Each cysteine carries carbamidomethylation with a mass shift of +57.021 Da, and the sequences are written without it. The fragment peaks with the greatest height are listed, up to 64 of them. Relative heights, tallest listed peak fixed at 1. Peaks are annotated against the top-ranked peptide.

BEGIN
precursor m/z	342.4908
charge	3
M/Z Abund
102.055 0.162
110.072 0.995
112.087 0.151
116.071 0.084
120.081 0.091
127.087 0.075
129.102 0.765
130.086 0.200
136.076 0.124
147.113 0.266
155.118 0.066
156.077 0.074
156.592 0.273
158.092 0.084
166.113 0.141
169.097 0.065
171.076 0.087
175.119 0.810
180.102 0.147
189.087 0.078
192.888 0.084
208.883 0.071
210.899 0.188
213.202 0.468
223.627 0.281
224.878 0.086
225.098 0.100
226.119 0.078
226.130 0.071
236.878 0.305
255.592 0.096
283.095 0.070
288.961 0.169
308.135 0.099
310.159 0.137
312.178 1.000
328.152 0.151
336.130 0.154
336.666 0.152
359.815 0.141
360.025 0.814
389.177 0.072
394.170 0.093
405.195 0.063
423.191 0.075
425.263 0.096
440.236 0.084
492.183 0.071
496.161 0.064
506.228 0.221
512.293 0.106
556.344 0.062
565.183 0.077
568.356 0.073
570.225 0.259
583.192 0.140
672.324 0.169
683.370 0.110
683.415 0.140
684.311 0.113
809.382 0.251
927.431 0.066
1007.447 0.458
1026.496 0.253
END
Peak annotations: 175.119 (y1) | 312.178 (y2) | 156.592 (y2^2) | 425.263 (y3) | 512.293 (y4) | 672.324 (y5) | 336.666 (y5^2) | 809.382 (y6) | 405.195 (y6^2) | 158.092 (y1-17) | 328.152 (y5-17^2) | 336.130 (b3-18) | 496.161 (b4-18) | 583.192 (b5-18) | 102.055 (a1) | 189.087 (a2) | 110.072 (immonium H) | 112.087 (immonium R-17)
Call: ESHCSIHR [0.99]
Modified residues: only the fixed ones | Elemental formula: C40H64N16O14S | Monoisotopic mass: 1024.4509 Da | Error: -0.3 ppm | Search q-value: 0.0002 | From protein: Centromere protein M (CENPM, Q9NSP4) | Taxon: Homo sapiens

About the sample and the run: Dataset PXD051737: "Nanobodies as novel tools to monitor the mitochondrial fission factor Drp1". The sample was prepared from Homo sapiens. Sample conditions: strain: U2OS; material: cell lysate pull-down (bound fraction); extract: nanotrap immunoprecipitation. The proteins were cleaved with trypsin. Data were collected on Q Exactive HF. Peaks come from MaxQuant's processed lists, in which most multiply charged fragments are given as 1+.